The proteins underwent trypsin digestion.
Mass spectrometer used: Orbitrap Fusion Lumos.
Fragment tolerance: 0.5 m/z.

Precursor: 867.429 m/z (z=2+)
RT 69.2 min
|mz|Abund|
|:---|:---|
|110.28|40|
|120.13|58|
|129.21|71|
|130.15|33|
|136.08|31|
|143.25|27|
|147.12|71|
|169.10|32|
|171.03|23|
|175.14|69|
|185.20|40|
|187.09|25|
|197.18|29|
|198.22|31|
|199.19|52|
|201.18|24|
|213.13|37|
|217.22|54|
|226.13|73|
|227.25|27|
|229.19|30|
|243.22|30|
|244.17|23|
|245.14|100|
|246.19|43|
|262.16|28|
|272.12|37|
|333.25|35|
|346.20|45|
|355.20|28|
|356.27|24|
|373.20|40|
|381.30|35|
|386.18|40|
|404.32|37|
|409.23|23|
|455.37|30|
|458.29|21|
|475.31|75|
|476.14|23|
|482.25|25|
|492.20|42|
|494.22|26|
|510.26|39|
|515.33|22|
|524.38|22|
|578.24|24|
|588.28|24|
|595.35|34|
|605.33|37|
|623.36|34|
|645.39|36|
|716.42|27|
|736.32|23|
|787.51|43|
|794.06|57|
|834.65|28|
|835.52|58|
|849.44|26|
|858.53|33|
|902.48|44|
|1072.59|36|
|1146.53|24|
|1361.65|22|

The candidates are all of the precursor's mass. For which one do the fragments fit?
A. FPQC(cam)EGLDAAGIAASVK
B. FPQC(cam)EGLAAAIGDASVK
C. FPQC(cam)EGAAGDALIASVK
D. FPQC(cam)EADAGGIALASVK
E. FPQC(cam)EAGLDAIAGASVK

FPQC(cam)EGLDAAGIAASVK, labeled A.

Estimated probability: 99%
Matched peaks:
mz,ion
147.12,y1
246.19,y2
333.25,y3
404.32,y4
475.31,y5
588.28,y6
645.39,y7
716.42,y8
787.51,y9
902.48,y10
1072.59,y12
1361.65,y14
794.06,y16(2+)
245.14,b2
373.20,b3
1146.53,b11
129.21,y1-18
229.19,y2-17
458.29,y5-17
355.20,b3-18
515.33,b4-18
217.22,a2
858.53,p-18(2+)
476.14,y5 13C